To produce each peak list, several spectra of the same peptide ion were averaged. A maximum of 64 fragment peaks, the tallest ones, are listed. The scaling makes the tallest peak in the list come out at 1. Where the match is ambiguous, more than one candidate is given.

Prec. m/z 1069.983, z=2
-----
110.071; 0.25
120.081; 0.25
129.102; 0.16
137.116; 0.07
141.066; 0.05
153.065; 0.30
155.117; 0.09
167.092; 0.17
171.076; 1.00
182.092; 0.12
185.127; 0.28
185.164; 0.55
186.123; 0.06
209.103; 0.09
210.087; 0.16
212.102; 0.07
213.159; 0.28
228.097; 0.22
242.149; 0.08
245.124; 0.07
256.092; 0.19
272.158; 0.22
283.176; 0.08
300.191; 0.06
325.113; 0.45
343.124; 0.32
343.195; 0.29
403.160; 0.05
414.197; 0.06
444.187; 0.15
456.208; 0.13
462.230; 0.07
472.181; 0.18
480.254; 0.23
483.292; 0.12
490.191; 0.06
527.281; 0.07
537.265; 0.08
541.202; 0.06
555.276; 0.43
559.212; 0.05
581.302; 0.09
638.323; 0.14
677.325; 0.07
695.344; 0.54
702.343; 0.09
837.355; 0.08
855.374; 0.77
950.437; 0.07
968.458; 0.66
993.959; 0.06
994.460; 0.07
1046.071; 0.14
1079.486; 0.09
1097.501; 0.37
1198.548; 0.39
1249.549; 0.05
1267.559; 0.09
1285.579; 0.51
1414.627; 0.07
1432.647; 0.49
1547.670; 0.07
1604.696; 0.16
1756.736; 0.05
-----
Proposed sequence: VLSM(cam)GDFSTELC(cam)GGTHASR(cam) 0.40; VLSMGDFSTE(cam)LC(cam)GGTHASR(cam) 0.05; VLSMGDFSTELC(cam)GGTH(cam)ASR(cam) 0.05
The fragments leave the site open.
Fragment annotation (first sequence): 110.071 = immonium H; 120.081 = immonium F; 185.164 = a2; 213.159 = b2; 300.191 = b3; 527.281 = y4

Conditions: The sample originates from Escherichia coli. Fragmentation used: HCD.